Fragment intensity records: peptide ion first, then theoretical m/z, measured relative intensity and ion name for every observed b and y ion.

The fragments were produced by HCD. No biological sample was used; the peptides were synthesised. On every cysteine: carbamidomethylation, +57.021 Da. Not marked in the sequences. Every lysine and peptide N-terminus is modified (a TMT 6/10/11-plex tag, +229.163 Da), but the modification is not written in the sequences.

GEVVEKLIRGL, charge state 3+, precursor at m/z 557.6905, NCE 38
132.102 / 6 = y1
189.123 / 11 = y2
287.192 / 7 = b1
345.224 / 11 = y3
416.234 / 25 = b2
458.309 / 9 = y4
464.829 / 33 = y6(2+)
515.303 / 37 = b3
529.350 / 8 = y7(2+)
550.839 / 100 = b6(2+)
571.393 / 7 = y5
578.884 / 9 = y8(2+)
607.381 / 80 = b7(2+)
614.371 / 18 = b4
628.419 / 21 = y9(2+)
663.924 / 39 = b8(2+)
692.940 / 9 = y10(2+)
743.414 / 14 = b5
928.651 / 2 = y6
1057.693 / 4 = y7
1156.761 / 2 = y8

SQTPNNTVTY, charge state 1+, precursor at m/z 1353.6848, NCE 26
445.261 / 18 = b2
546.308 / 75 = b3
757.404 / 16 = b5
808.384 / 33 = y7
871.447 / 32 = b6
909.431 / 14 = y8
972.495 / 54 = b7
1071.563 / 100 = b8
1172.611 / 72 = b9

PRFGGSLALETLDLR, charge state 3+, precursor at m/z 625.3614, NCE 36
175.119 / 18 = y1
242.166 / 2 = b2(2+)
288.203 / 100 = y2
403.230 / 3 = y3
416.237 / 6 = b6(2+)
472.779 / 13 = b7(2+)
508.298 / 30 = b8(2+)
516.314 / 3 = y4
564.840 / 16 = b9(2+)
617.362 / 13 = y5
629.361 / 26 = b10(2+)
679.885 / 9 = b11(2+)
736.427 / 2 = b12(2+)
746.404 / 12 = y6
793.941 / 32 = b13(2+)
831.467 / 3 = b6
850.483 / 2 = b14(2+)
859.488 / 14 = y7
930.525 / 5 = y8
944.552 / 3 = b7
1015.589 / 7 = b8
1128.673 / 2 = b9
1257.715 / 1 = b10